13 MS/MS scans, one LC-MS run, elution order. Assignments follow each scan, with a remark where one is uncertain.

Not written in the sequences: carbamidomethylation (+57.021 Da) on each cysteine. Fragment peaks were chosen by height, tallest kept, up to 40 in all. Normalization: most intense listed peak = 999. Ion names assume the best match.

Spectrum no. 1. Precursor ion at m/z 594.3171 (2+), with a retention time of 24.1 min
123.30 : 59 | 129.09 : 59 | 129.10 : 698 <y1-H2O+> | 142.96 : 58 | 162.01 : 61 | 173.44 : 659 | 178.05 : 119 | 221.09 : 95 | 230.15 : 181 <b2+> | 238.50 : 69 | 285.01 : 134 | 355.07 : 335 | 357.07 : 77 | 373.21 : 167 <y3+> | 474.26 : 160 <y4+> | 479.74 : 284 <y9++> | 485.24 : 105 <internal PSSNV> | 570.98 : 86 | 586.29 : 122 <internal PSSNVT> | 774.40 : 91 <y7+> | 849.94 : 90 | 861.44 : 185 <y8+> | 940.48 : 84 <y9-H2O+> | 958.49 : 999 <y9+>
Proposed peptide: TKPSSNVTPEK
Certainty: high, 99%
Chemical formula: C50H86N14O19
Explained intensity: 62%
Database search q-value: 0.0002
Source protein: Tudor domain-containing protein 1 (Tdrd1, Q99MV1)
Precursor neutral mass: 1186.620 Da

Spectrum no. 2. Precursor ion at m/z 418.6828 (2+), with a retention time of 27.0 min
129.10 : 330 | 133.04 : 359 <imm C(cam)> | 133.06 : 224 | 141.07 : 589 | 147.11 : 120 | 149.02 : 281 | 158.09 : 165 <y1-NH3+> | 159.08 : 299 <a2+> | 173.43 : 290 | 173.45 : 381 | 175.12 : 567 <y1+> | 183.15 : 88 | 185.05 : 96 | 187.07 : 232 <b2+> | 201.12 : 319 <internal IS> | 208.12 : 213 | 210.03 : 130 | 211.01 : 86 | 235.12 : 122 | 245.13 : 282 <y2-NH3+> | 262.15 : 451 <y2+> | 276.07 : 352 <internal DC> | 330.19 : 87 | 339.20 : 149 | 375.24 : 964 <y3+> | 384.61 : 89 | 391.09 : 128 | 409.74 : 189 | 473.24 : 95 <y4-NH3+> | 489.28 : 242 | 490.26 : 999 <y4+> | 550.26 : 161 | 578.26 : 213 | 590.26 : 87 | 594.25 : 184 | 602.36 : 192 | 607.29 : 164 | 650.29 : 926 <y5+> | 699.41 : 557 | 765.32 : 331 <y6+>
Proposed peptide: ADCDISR
Certainty: high, 99%
Chemical formula: C31H53N11O14S
Explained intensity: 54%
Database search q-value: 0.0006
Source protein: Myosin phosphatase Rho-interacting protein (Mprip, P97434)
Precursor neutral mass: 835.351 Da

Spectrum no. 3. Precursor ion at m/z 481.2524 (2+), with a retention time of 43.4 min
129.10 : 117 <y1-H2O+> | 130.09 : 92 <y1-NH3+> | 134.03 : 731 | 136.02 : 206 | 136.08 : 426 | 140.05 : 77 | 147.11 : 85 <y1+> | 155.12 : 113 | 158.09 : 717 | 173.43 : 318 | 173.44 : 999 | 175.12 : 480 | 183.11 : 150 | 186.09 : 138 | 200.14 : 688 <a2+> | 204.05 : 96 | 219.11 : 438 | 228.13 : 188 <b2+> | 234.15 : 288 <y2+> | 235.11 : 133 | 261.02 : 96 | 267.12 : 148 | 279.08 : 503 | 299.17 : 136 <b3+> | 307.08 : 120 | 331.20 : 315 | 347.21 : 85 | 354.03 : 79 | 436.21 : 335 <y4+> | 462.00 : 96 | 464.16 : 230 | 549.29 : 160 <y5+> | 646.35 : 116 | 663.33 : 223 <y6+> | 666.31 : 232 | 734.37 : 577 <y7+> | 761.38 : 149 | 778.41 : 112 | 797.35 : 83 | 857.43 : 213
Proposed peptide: NLANISDSK
Certainty: high, 99%
Chemical formula: C39H68N12O16
Explained intensity: 28%
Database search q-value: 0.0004
Source protein: Spermatogenesis-associated protein 1 (Spata1, Q9D5R4)
Precursor neutral mass: 960.490 Da

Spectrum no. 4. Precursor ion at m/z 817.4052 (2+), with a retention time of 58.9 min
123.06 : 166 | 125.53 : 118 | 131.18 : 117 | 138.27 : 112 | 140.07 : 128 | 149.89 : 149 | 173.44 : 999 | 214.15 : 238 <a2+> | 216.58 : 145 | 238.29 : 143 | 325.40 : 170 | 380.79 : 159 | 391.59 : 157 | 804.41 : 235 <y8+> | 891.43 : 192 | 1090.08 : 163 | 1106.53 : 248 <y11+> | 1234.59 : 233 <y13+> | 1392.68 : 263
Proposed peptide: QLSAGANTSAALTEDGK
Certainty: fairly high, 90%
Chemical formula: C66H112N20O28
Explained intensity: 23%
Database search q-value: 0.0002
Source protein: X-linked retinitis pigmentosa GTPase regulator (Rpgr, Q9R0X5)
Precursor neutral mass: 1632.796 Da

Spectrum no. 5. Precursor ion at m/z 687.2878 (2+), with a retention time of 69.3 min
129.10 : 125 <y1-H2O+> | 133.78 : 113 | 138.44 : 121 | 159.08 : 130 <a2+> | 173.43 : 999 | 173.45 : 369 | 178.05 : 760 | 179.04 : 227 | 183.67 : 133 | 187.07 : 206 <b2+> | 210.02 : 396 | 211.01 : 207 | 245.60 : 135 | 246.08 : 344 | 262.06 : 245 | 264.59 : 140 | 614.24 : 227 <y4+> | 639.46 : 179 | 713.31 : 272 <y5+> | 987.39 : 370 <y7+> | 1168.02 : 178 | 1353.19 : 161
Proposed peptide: GESINCVCFCK
Certainty: fairly high, 90%
Chemical formula: C55H88N16O19S3
Explained intensity: 22%
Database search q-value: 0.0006
Source protein: Intraflagellar transport protein 140 homolog (Ift140, E9PY46)
Precursor neutral mass: 1372.561 Da

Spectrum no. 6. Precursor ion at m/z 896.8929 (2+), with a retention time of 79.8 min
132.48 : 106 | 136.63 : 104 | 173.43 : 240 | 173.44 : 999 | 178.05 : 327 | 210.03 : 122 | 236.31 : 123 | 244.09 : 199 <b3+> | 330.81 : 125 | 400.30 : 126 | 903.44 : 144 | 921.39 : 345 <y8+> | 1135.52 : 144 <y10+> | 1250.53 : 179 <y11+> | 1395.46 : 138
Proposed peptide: DAGADLDTICTDNAQGR
Certainty: fairly high, 90%
Chemical formula: C69H113N23O31S
Explained intensity: 25%
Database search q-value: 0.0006
Source protein: Centrosome and spindle pole associated protein 1 (Cspp1, B2RX88)
Precursor neutral mass: 1791.771 Da

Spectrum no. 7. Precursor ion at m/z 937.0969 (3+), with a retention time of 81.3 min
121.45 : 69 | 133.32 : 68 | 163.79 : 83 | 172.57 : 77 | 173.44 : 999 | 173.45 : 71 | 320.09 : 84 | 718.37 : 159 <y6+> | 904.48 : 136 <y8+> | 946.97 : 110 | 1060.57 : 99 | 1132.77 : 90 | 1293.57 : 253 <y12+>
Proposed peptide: SYVTHVADSTNNNLGCGDSVSEEVVR
Certainty: low, 60%
Not ruled out: none of these (low, 40%)
Precursor neutral mass: 2808.269 Da

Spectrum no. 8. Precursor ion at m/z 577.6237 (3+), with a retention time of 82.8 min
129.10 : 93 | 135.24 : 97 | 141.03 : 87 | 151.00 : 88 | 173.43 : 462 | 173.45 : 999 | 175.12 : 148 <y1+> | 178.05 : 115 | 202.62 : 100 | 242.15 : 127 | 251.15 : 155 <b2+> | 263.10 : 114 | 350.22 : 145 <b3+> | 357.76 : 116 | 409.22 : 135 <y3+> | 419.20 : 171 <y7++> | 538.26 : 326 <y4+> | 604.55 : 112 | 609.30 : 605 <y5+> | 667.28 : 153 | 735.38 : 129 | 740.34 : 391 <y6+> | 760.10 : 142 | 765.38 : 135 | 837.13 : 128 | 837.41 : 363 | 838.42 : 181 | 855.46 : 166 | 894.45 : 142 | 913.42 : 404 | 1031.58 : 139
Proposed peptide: LHVVTEGTGPMAEFSR
Certainty: high, 99%
Chemical formula: C75H119N21O24S
Explained intensity: 31%
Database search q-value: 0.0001
Source protein: BTB/POZ domain-containing protein KCTD19 (Kctd19, Q562E2)
Precursor neutral mass: 1729.849 Da

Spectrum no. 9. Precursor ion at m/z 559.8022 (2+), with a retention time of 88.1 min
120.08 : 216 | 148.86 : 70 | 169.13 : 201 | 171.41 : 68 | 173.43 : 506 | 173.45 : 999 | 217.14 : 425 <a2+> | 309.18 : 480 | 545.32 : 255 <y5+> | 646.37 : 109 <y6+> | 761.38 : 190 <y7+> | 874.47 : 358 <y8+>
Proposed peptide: IMLDTPVMAK
Certainty: fairly high, 90%
Chemical formula: C49H87N11O14S2
Explained intensity: 34%
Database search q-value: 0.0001
Source protein: Dynein axonemal heavy chain 8 (Dnah8, Q91XQ0)
Precursor neutral mass: 1117.590 Da

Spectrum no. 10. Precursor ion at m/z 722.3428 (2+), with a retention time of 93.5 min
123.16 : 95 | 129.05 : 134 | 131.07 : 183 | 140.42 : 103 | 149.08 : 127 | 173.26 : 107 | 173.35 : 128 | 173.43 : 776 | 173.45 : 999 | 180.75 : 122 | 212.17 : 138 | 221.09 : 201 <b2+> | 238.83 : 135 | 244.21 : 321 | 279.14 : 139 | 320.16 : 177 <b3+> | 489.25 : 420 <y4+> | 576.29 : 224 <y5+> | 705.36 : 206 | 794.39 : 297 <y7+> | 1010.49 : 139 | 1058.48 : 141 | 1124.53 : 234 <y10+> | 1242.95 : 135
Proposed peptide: YGVACVAFSPNMK
Certainty: fairly high, 90%
Chemical formula: C64H98N16O18S2
Explained intensity: 27%
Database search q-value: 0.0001
Source protein: WD repeat-containing protein 62 (Wdr62, Q3U3T8)
Precursor neutral mass: 1442.671 Da

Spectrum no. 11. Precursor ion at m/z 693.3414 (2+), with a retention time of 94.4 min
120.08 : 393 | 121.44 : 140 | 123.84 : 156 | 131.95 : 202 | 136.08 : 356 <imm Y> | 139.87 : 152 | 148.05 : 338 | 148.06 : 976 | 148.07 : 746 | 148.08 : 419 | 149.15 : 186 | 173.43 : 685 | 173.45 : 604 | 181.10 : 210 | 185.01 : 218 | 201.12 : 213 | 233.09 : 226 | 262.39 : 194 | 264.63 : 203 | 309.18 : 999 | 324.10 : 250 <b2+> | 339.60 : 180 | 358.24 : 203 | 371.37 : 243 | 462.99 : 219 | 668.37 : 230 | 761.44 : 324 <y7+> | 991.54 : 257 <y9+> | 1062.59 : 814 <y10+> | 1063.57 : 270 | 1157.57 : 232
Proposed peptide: YCATESLSSLVR
Certainty: fairly high, 90%
Chemical formula: C58H96N16O21S
Explained intensity: 18%
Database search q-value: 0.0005
Source protein: Cholesterol transporter ABCA5 (Abca5, Q8K448)
Precursor neutral mass: 1384.668 Da

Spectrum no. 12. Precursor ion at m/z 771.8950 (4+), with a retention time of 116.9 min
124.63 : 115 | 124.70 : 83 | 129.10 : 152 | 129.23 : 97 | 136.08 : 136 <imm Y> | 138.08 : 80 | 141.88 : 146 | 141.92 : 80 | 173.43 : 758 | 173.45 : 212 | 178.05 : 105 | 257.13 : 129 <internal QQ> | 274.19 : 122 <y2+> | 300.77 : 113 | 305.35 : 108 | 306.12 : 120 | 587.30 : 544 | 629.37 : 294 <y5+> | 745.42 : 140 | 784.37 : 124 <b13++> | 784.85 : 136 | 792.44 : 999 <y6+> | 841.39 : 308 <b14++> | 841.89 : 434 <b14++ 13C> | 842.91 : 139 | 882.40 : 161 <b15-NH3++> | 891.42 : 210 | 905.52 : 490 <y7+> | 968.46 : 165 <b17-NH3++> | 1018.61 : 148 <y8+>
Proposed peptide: KEVFTPWHNPSEDNVATNLIYQQVVR
Certainty: fairly high, 90%
Chemical formula: C139H210N38O42
Explained intensity: 51%
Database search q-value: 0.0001
Source protein: Unconventional myosin-VIIa (Myo7a, P97479)
Precursor neutral mass: 3083.551 Da

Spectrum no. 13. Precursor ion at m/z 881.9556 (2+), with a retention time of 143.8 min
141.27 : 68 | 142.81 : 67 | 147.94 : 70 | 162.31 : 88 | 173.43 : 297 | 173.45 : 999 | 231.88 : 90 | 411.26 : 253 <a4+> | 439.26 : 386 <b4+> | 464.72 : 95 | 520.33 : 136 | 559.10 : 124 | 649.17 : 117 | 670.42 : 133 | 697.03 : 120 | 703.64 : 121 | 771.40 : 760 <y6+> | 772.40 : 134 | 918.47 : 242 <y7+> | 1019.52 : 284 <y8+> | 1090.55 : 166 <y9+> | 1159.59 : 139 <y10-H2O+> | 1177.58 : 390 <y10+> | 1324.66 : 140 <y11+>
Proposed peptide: [Gln->pyro-Glu]-QTLLFSATFPEEIQR
Certainty: fairly high, 90%
Chemical formula: C81H123N19O25
Explained intensity: 51%
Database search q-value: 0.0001
Source protein: ATP-dependent RNA helicase DDX4 (Ddx4, Q61496)
Precursor neutral mass: 1761.897 Da

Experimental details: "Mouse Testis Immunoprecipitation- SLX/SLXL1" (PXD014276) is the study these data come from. The analysed material came from Mus musculus. The sample: material: testis lysate; treatment: SLX/SLXL1 antibody immunoprecipitation. The sample was digested using trypsin. Fragmentation: HCD.